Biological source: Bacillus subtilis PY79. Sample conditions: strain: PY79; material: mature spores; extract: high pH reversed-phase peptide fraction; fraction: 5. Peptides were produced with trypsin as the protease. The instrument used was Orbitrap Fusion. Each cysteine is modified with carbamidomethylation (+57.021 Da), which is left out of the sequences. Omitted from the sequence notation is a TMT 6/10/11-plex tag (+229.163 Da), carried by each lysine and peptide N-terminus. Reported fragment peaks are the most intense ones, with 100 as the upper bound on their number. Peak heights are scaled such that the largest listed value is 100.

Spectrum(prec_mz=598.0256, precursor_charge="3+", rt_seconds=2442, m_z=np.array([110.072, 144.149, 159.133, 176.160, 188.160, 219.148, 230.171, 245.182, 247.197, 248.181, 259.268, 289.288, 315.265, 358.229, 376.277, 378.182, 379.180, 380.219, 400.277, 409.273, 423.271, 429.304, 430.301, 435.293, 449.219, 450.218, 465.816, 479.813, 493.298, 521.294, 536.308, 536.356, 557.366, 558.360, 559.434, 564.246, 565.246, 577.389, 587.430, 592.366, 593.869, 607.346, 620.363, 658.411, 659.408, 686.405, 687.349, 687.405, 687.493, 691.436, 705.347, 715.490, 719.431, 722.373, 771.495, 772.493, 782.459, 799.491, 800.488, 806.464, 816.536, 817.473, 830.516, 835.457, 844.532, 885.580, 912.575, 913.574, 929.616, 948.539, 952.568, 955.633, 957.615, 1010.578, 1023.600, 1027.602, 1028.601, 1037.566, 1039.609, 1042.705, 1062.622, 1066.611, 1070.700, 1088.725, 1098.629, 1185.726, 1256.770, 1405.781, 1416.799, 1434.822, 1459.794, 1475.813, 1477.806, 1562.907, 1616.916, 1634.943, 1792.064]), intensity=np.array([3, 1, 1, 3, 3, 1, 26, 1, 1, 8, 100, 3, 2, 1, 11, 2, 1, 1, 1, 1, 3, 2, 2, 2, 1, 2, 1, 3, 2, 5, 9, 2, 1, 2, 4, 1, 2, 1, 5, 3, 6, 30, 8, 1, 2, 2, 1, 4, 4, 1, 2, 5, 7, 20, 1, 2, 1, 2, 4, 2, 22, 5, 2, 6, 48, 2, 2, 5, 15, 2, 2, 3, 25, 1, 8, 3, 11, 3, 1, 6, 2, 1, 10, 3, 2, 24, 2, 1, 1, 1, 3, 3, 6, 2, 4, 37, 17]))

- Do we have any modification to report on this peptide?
  Yes. Reportable: deamidation on N6.

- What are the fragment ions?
  230.171  whole tag
376.277  y1
536.308  y2
559.434  a1
587.430  b1
607.346  y3
687.493  a2
705.347  y4-NH3
715.490  b2
722.373  y4
816.536  a3
835.457  y5
844.532  b3
929.616  a4
948.539  y6
957.615  b4
1042.705  a5
1070.700  b5
1185.726  b6
1256.770  b7
1416.799  b8
1792.064  parent

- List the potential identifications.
  KQELIN(deam)ACK
Conf.: 99%

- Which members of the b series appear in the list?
  b1, b2, b3, b4, b5, b6, b7 and b8.

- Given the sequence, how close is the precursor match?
  The theoretical value, m/z 598.0250, yields a relative error of +0.9 ppm.

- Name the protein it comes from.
  Probable N-acetyl-alpha-D-glucosaminyl L-malate deacetylase 2 (bshB2, O31857), residues 63 to 71.

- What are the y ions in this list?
  y1, y2, y3, y4, y5 and y6.